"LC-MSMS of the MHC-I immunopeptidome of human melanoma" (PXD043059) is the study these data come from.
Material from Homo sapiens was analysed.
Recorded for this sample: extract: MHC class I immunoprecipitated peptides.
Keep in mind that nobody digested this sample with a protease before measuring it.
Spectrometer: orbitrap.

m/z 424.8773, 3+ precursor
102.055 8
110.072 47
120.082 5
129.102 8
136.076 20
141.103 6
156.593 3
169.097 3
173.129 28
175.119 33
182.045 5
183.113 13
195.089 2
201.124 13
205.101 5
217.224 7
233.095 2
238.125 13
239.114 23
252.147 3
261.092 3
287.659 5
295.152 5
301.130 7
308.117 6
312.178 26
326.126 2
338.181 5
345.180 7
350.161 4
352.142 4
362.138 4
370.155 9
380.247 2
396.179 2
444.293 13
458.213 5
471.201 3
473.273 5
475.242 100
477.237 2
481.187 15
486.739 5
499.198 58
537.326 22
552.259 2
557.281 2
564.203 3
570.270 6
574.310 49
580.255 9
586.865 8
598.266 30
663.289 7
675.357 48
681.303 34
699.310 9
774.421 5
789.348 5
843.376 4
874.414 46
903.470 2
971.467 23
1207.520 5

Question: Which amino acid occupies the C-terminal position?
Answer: R, that is, arginine.

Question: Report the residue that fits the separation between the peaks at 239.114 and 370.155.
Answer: Difference 131.041, in line with methionine (M) (residue mass 131.040).

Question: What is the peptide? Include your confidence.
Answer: HTMEVTVYHR
How sure: almost certain, 99%

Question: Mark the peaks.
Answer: 102.055: immonium E; 110.072: immonium H; 136.076: immonium Y; 156.593: y2++; 173.129: int(VT-CO); 175.119: y1; 183.113: int(VT-H2O); 201.124: int(VT); 205.101: int(TM-CO); 233.095: int(TM); 238.125: y3++; 239.114: b2; 261.092: int(ME); 287.659: y4++; 295.152: y2-NH3; 301.130: int(YH); 312.178: y2; 338.181: y5++; 350.161: b6++; 352.142: b3-H2O; 362.138: int(TME); 370.155: b3; 458.213: y3-NH3; 471.201: a4; 475.242: y3; 481.187: b4-H2O; 499.198: b4; 557.281: y4-NH3; 570.270: a5; 574.310: y4; 580.255: b5-H2O; 598.266: b5; 675.357: y5; 681.303: b6-H2O; 699.310: b6; 774.421: y6; 903.470: y7

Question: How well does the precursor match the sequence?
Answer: The computed m/z is 424.8766; the error is therefore +1.6 ppm.

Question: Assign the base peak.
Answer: m/z: 475.242 | Ion: y3 | Description: the last 3 residues (YHR), charge 1+

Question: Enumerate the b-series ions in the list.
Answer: b2, b3, b4, b5 and b6.

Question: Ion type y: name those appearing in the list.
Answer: y1, y2, y3, y4, y5, y6 and y7.